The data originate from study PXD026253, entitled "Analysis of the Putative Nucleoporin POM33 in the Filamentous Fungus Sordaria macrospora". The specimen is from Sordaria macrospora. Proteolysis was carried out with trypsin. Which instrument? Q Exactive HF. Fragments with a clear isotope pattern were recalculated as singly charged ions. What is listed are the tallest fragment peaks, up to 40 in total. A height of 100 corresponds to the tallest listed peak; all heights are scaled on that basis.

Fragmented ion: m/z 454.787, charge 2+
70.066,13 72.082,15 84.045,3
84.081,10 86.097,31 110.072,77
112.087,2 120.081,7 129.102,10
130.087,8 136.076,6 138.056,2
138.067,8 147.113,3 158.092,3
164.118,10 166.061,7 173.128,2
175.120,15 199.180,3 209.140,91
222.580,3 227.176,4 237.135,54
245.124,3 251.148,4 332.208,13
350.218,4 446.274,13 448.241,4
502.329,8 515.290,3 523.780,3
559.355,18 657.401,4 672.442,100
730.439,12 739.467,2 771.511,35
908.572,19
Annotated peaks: 175.12: y1; 446.27: y4; 559.36: y5; 672.44: y6; 771.51: y7; 237.14: b2; 350.22: b3; 158.09: y1-17; 245.12: y2-17; 332.21: b3-18; 209.14: a2; 908.57: precursor; 199.18: internal LI-28; 227.18: internal LI; 72.08: imm V; 86.10: imm L/I; 110.07: imm H; 112.09: imm R-17
Suggested sequence: HVLILASR - 0.99
Mods: none
Formula: C41H73N13O10
Theoretical neutral mass: 907.5603 Da
Matched intensity: 79%
Cleavages seen: 5 of 7
Source protein: 40S ribosomal protein S7 (SMACR_06672, A0A8S8ZP33)
Residues: 95-102
Stretches of unproven order: L5-S7